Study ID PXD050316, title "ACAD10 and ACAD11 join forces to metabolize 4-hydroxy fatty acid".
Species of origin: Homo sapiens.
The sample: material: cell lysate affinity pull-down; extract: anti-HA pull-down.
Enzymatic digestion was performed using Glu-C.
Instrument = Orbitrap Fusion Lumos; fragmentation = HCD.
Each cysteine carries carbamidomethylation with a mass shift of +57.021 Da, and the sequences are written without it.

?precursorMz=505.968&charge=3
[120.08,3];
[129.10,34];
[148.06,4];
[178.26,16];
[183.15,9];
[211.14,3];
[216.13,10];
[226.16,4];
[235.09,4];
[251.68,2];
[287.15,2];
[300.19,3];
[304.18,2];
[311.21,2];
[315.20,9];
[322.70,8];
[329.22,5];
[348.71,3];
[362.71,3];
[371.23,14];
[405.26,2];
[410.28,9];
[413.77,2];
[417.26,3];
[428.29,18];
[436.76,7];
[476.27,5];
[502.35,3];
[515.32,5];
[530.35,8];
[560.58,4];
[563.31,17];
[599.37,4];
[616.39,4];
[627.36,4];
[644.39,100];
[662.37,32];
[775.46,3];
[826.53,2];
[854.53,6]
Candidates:
* FRLLNPLVSKISE - 99%
Formula: C70H118N18O19; Calculated mass: 1514.8821 Da; Intensity explained: 77%; Backbone bonds with an ion: 10 of 12; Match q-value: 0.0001; Stretches of unproven order: F1-R2, K10-I11
Peaks accounted for: [(120.08, "imm(F)"), (148.06, "y(1)"), (183.15, "internal PL-CO"), (211.14, "internal PL"), (216.13, "internal SK"), (235.09, "y(2)"), (287.15, "b(2)-NH3"), (304.18, "b(2)"), (311.21, "internal SKI-H2O"), (315.20, "internal VSK"), (322.70, "b(5)(2+)"), (329.22, "internal SKI"), (362.71, "b(6)-NH3(2+)"), (371.23, "b(6)(2+)"), (417.26, "b(3)"), (428.29, "internal LVSK"), (436.76, "y(8)(2+)"), (476.27, "y(4)"), (502.35, "a(4)"), (530.35, "b(4)"), (563.31, "y(5)"), (616.39, "a(5)"), (627.36, "b(5)-NH3"), (644.39, "b(5)"), (662.37, "y(6)"), (775.46, "y(7)"), (826.53, "a(7)"), (854.53, "b(7)")]